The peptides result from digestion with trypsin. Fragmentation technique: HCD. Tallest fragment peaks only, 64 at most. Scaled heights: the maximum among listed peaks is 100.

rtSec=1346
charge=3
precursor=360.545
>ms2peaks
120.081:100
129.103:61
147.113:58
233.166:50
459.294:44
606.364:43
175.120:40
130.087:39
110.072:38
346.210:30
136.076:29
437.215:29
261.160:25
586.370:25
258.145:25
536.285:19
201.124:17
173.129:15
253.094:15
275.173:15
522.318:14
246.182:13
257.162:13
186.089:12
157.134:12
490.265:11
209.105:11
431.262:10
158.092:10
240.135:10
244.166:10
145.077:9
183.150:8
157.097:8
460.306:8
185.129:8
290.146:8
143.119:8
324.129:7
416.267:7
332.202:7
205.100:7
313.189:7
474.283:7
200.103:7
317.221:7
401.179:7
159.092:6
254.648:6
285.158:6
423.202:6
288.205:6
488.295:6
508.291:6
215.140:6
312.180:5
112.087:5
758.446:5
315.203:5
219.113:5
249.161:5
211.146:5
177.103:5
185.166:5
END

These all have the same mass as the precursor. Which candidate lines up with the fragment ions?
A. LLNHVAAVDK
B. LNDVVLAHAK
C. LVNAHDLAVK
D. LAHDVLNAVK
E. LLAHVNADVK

LAHDVLNAVK, candidate D.

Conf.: 99%
Marked peaks: y1 147.113, y2 246.182, y3 317.221, y4 431.262, y7 758.446, b2 185.129, b4 437.215, b4++ 219.113, b5 536.285, y1-H2O 129.103, y1-NH3 130.087, a2 157.134, a5 508.291, int. NAV 285.158, int. AHDV 423.202, imm. H 110.072